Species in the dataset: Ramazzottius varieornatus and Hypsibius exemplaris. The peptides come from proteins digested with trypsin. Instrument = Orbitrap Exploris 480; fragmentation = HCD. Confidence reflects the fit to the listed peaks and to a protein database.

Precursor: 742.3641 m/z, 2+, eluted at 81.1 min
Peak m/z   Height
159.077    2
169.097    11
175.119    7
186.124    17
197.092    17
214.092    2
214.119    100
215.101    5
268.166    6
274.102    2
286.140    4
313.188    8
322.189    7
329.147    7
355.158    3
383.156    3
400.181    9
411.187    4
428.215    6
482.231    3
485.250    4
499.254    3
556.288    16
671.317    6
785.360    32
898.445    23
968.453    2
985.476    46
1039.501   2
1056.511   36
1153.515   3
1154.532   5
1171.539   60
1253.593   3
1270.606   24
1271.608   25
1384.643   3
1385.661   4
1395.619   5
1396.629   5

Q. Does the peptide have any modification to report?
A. No.

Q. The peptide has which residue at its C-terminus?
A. That is arginine (R).

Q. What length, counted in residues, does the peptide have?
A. Residue count: 13.

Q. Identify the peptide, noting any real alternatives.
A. VNVDASINDAYFR
Conf.: 99%
Could also be: none in contention

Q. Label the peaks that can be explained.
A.
- int. AS, 159.077
- y(1), 175.119
- a(2), 186.124
- b(2)-NH3, 197.092
- b(2), 214.119
- int. VD, 215.101
- int. DAS, 274.102
- int. VDA, 286.140
- b(3), 313.188
- y(2), 322.189
- int. NVD, 329.147
- int. NVDA, 400.181
- b(4)-NH3, 411.187
- b(4), 428.215
- y(3), 485.250
- b(5), 499.254
- y(4), 556.288
- y(5), 671.317
- y(6), 785.360
- y(7), 898.445
- y(8)-NH3, 968.453
- y(8), 985.476
- y(9), 1056.511
- y(10), 1171.539
- y(11)-NH3, 1253.593
- y(11), 1270.606
- y(11) isotope, 1271.608
- y(12), 1384.643

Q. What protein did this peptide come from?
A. Large ribosomal subunit protein eL6 (BV898_00824, A0A1W0XCA1, Hypsibius exemplaris), residues 158 to 170.

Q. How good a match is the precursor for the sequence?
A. The calculated m/z comes out at 742.3624, for an error of +2.2 ppm.

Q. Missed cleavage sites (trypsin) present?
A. None.

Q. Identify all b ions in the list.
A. b2, b3, b4 and b5.